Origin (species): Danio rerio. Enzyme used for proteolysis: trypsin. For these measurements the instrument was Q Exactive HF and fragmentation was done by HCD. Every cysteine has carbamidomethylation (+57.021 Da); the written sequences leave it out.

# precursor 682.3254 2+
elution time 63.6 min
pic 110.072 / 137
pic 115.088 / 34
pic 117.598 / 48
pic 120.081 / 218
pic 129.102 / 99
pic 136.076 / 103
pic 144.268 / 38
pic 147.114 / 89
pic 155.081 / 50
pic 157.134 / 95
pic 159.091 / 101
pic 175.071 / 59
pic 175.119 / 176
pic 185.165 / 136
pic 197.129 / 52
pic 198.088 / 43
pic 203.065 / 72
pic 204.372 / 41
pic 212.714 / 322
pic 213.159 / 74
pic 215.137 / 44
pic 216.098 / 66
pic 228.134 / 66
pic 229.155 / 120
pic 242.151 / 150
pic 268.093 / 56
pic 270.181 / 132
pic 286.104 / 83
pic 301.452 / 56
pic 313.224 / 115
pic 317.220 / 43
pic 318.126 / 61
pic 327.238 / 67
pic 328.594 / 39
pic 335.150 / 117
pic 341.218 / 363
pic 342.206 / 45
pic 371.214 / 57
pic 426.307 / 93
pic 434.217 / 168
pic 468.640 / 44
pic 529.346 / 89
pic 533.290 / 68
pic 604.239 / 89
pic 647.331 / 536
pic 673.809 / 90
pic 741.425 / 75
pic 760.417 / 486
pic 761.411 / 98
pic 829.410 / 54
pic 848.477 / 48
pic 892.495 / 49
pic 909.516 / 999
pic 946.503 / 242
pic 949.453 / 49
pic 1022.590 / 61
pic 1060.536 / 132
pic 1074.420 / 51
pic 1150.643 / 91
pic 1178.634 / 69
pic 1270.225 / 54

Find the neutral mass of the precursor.
The value is 1362.636 Da, the product of (m/z − 1.00728) and 2.

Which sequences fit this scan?
DSTNWINVVCR (0.99)

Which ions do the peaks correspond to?
159.091 is immonium W | 175.071 is a2 | 175.119 is y1 | 203.065 is b2 | 286.104 is b3-H2O | 318.126 is y2-NH3 | 335.150 is y2 | 434.217 is y3 | 533.290 is y4 | 604.239 is b5 | 647.331 is y5 | 673.809 is precursor-NH3²⁺ | 760.417 is y6 | 946.503 is y7 | 1060.536 is y8

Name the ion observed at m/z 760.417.
The peak at m/z 760.417 is assigned to y6, which represents the last 6 residues (INVVCR), charge 1+.